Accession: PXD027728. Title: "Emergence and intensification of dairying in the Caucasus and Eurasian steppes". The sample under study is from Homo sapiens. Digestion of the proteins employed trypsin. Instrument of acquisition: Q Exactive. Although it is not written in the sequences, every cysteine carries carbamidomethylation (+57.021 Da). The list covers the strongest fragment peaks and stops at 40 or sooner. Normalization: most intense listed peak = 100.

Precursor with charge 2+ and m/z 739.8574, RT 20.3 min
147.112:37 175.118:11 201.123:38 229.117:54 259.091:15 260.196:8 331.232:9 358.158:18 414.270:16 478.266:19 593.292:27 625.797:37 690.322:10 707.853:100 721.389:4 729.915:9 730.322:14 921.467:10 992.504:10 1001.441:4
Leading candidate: VEEEAAQ(deam)KN(deam)M(ox)ALK, probability 0.98
Modifications: deamidation on Q7, deamidation on N9 and oxidation on M10
Mass error: +2.2 ppm
Intensity explained: 92%
Bond coverage: 11 of 12
Protein's organism: Homo sapiens
Precursor neutral mass: 1477.700 Da
Peak labels: 147.112 [y_1]; 201.123 [a_2]; 229.117 [b_2]; 259.091 [int(EE)]; 260.196 [y_2]; 331.232 [y_3]; 358.158 [b_3]; 414.270 [y_4-CH4SO]; 478.266 [y_4]; 593.292 [y_5]; 625.797 [y_11²⁺]; 690.322 [y_12²⁺]; 707.853 [parent-CH4SO²⁺]; 721.389 [y_6]; 921.467 [y_8]; 992.504 [y_9]; 1001.441 [b_9]